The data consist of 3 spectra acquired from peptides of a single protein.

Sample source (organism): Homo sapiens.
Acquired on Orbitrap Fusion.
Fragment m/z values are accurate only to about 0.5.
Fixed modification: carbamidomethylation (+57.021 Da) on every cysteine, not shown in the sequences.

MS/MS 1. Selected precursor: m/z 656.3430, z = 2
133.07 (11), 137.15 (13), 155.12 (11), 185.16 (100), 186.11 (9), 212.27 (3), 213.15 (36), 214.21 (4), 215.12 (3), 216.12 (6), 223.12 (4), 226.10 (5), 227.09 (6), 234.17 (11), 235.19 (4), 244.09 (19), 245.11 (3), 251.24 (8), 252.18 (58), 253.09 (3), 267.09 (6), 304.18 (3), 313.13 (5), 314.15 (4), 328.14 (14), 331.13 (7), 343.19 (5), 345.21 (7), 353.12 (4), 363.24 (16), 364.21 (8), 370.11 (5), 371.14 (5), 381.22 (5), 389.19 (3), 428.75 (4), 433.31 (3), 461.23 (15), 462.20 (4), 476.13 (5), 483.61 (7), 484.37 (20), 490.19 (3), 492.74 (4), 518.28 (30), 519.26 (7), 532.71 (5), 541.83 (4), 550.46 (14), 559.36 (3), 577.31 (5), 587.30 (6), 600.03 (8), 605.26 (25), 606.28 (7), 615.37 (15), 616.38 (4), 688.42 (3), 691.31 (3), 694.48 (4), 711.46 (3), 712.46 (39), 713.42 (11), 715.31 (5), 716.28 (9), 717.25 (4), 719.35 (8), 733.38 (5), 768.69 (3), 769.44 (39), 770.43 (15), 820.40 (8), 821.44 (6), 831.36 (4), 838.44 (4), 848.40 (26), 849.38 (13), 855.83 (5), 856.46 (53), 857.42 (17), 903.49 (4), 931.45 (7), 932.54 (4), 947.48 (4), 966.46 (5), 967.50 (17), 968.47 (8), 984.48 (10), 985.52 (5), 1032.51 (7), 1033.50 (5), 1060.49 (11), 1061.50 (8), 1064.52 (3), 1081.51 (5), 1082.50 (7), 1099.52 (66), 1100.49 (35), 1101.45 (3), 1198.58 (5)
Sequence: LVDQSGPPHEPK[Label:13C(6)15N(2)]
Posterior probability: 0.99
Identified fragments:
a2	185.16
y10	1099.52
y2	252.18
y8	856.46
y6	712.46
y7	769.44
b2	213.15
y10 M+1	1100.49
y4	518.28
y8 M+1	857.42
y9-NH3	967.50
y3-H2O	363.24
y7 M+1	770.43
y5	615.37
y10++	550.46
b3	328.14
y1-H2O	137.15
y2-H2O	234.17
y1	155.12
b10	1060.49
y6 M+1	713.42
y9	984.48
y9-NH3 M+1	968.47
b10 M+1	1061.50
b9	931.45
a10	1032.51
y4 M+1	519.26
y10-NH3	1082.50
y9-H2O	966.46
y3	381.22
y10-H2O	1081.51
y9 M+1	985.52
y11	1198.58
y8++	428.75
y6-H2O	694.48
y8-H2O	838.44
y5 M+1	616.38
a9	903.49
b9 M+1	932.54

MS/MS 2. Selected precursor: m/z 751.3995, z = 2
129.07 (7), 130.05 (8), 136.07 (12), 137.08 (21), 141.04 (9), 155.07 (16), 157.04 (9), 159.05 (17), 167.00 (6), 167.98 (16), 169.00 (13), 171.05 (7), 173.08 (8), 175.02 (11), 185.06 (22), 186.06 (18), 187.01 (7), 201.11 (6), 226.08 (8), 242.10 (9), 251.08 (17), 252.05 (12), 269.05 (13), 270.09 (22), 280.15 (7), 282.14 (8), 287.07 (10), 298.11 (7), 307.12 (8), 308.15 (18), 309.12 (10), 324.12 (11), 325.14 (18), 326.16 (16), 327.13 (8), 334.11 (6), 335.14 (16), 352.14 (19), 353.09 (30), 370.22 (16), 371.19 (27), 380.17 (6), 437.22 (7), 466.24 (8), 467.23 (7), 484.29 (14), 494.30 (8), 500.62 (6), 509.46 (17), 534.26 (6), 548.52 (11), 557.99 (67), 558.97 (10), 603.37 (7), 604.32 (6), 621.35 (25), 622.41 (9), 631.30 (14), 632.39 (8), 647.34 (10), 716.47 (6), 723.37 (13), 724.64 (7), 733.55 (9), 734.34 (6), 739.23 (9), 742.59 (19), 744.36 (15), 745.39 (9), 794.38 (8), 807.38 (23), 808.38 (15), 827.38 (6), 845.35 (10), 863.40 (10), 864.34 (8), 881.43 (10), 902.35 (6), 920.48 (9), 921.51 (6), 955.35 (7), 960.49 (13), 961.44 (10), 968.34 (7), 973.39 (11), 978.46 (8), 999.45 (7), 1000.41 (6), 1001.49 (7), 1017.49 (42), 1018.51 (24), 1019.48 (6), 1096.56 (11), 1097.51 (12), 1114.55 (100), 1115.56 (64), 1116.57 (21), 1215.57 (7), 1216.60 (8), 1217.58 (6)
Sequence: QGTTPPIWHLTDK[Label:13C(6)15N(2)]
Posterior probability: 0.99
Identified fragments:
y9	1114.55
y9++	557.99
y9 M+1	1115.56
y8	1017.49
y3	371.19
y5	621.35
y6	807.38
y2 or b3-NH3	270.09
y1-H2O	137.08
parent-H2O++	742.59
b2	186.06
y8++	509.46
immonium W	159.05
y1	155.07
b4-H2O	370.22
b2-H2O	167.98
y6 M+1	808.38
y4	484.29
b3-H2O	269.05
y9-NH3	1097.51
y9-H2O	1096.56
b3	287.07
b8-H2O	863.40
b8	881.43
y7	920.48
y5 M+1	622.41
y4-H2O	466.24
y8-H2O	999.45
y5-H2O	603.37
b9-NH3	1001.49
y7 M+1	921.51

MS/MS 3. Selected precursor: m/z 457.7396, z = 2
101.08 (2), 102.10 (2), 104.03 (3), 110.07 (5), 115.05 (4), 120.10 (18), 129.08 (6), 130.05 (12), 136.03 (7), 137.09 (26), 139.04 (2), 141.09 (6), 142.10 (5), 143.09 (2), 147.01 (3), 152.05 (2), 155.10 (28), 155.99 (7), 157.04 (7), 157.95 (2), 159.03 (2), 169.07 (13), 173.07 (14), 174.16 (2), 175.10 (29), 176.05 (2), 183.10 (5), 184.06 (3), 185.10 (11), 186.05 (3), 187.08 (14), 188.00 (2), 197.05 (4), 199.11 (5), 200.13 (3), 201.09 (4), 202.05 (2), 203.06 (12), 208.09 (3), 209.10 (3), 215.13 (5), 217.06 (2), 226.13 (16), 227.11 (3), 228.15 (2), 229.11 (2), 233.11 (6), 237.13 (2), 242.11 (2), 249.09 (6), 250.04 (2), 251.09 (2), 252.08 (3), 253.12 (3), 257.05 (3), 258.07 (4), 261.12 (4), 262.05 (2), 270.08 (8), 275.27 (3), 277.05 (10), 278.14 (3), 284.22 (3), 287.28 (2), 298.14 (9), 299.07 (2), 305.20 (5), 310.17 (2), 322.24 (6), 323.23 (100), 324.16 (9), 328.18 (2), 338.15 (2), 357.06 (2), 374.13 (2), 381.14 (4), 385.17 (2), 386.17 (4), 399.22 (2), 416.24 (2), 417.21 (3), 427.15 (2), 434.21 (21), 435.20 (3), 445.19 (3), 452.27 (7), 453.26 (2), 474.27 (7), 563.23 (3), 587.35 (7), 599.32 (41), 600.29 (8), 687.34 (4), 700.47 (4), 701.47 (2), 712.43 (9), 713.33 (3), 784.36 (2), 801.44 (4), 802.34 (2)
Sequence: DSIFEPAK[Label:13C(6)15N(2)]
Posterior probability: 0.99
Identified fragments:
y3	323.23
y5	599.32
a2	175.10
y1	155.10
y1-H2O	137.09
y4-H2O	434.21
immonium F	120.10
y2	226.13
b2	203.06
b2-H2O	185.10
y6	712.43
b3-H2O	298.14
y5 M+1	600.29
y4	452.27
y3-H2O	305.20
y2-NH3	209.10
y6 M+1	713.33
b4-H2O	445.19
y4 M+1	453.26

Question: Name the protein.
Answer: Double-stranded RNA-specific adenosine deaminase (ADAR, P55265).

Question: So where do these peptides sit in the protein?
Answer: QGTTPPIWHLTDK (346-358), LVDQSGPPHEPK (746-757), DSIFEPAK (937-944).

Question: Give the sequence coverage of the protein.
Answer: The peptides include 33 of the 1226 residues of the protein (3%).